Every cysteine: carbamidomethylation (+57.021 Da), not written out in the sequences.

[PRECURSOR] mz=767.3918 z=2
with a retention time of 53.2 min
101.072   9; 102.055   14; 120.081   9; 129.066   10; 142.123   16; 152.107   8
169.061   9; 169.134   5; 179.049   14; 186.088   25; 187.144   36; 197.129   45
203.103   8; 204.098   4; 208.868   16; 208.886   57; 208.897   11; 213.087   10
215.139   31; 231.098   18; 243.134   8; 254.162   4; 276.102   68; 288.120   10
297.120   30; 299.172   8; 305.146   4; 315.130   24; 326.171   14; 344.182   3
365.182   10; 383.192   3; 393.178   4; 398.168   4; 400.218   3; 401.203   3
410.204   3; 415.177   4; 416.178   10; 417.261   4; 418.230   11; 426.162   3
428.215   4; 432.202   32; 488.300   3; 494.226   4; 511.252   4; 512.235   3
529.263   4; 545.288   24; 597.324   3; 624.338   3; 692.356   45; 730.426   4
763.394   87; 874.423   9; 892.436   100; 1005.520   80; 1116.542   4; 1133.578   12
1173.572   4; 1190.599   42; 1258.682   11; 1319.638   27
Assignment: LTEGQLEAFLRPC
Estimated confidence: confident
Also possible: none
Elemental formula: C67H108N18O21S
Explained intensity: 83%
Bond coverage: 11 of 12
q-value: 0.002
Protein: Uncharacterized protein (BOX15_Mlig031165g1, A0A267DNS2)
Observed mass: 1532.769 Da
Cleavage: one end was not made by the enzyme
Order not shown by the fragments: L1-T2
Fragment assignments: {"Q immonium": 101.072, "E immonium": 102.055, "F immonium": 120.081, "y1": 179.049, "internal GQ": 186.088, "a2": 187.144, "b2-H2O": 197.129, "internal TE-CO": 203.103, "internal TE-H2O": 213.087, "b2": 215.139, "internal TE": 231.098, "internal LE": 243.134, "internal RP": 254.162, "y2": 276.102, "internal TEG": 288.120, "internal EGQ-H2O": 297.120, "internal GQL": 299.172, "internal EGQ": 315.130, "b3-H2O": 326.171, "b3": 344.182, "b4-H2O": 383.192, "b4": 401.203, "y3-NH3": 415.177, "internal TEGQ": 416.178, "internal FLR": 417.261, "internal EGQL": 428.215, "y3": 432.202, "internal AFLR": 488.300, "b5-H2O": 511.252, "b5-NH3": 512.235, "b5": 529.263, "y4": 545.288, "b6-H2O": 624.338, "y5": 692.356, "y6": 763.394, "y7-H2O": 874.423, "y7": 892.436, "y8": 1005.520, "y9-NH3": 1116.542, "y9": 1133.578, "y10-NH3": 1173.572, "y10": 1190.599, "b11": 1258.682, "y11": 1319.638}

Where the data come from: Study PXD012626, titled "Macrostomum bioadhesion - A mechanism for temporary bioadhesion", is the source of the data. The specimen is from Macrostomum lignano. Conditions of this sample: strain: DV1; material: tail tissue; extract: deglycosylated. Peptides were generated by digestion with trypsin. Acquired on Q Exactive with HCD.